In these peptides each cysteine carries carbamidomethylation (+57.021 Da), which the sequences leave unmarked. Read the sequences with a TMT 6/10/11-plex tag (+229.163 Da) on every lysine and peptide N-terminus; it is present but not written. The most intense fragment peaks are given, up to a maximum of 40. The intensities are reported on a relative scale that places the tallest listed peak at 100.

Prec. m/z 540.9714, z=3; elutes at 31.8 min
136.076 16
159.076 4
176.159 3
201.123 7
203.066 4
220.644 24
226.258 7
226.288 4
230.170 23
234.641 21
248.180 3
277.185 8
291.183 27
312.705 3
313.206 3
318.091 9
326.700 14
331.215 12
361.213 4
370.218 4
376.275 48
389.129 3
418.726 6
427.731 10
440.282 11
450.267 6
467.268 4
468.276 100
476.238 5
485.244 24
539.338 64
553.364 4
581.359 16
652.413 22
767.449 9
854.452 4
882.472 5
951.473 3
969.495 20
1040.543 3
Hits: {"THLASDDLYK": "99%"}
PTMs: only the fixed ones
Monoisotopic mass: 1619.8925 Da
Explained intensity: 81%
Bonds covered: 9 of 9
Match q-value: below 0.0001
Precursor neutral mass: 1619.892 Da
Assigned peaks: 136.076 -> imm Y, 159.076 -> AS internal, 203.066 -> SD internal, 230.170 -> intact tag, 234.641 -> b2²⁺, 291.183 -> b3²⁺, 318.091 -> SDD internal, 326.700 -> b4²⁺, 331.215 -> b1, 361.213 -> b5-H2O²⁺, 370.218 -> b5²⁺, 376.275 -> y1, 389.129 -> ASDD internal, 418.726 -> b6-H2O²⁺, 427.731 -> b6²⁺, 440.282 -> a2, 450.267 -> b2-H2O, 468.276 -> b2, 476.238 -> b7-H2O²⁺, 485.244 -> b7²⁺, 539.338 -> y2, 553.364 -> a3, 581.359 -> b3, 767.449 -> y4, 854.452 -> b6, 882.472 -> y5, 951.473 -> b7-H2O, 1040.543 -> y7

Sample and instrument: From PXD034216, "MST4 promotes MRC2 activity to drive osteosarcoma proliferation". The sample was prepared from Homo sapiens. Recorded for this sample: strain: SaOS-2; material: osteosarcoma cells; tmt mix: MST4 overexpression and empty vector control, three replicates each. enzyme=trypsin. Mass spectrometer: Orbitrap Fusion. Fragmentation method: HCD.